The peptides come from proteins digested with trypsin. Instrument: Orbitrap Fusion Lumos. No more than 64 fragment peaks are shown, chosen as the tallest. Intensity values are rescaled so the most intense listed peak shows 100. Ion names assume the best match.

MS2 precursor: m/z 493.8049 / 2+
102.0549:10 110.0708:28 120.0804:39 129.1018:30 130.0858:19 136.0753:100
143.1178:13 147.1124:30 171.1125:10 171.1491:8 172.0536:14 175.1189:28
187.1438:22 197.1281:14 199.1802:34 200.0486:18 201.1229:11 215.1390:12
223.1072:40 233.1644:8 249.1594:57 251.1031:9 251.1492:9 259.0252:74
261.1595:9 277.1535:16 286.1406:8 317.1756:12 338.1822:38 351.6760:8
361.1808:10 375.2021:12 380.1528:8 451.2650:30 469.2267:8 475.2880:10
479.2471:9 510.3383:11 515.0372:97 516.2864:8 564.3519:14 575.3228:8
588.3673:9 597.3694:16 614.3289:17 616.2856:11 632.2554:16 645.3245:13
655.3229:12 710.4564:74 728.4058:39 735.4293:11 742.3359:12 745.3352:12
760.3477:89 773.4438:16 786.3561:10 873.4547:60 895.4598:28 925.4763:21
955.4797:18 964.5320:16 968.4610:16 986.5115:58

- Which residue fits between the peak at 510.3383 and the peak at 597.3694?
  Spacing 87.0311 -> serine (S), residue mass 87.0320.

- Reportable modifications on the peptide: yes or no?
  Negative.

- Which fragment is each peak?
  147.11 = y1, 510.34 = y4, 597.37 = y5, 710.46 = y6, 277.15 = b2, 614.33 = b5, 129.10 = y1-H2O, 130.09 = y1-NH3, 249.16 = a2, 338.18 = int. LSH, 451.27 = int. LSHL, 110.07 = immonium H, 136.08 = immonium Y

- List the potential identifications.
  LYLSHLLK
Estimated probability: 0.99

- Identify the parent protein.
  NADP-dependent oxidoreductase domain-containing protein (g.43861, A0A1B6GTX8, Cuerna arida), residues 185 to 192.

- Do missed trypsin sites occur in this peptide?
  None present.

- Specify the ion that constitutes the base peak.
  m/z 136.0753 is immonium Y: the immonium ion of tyrosine.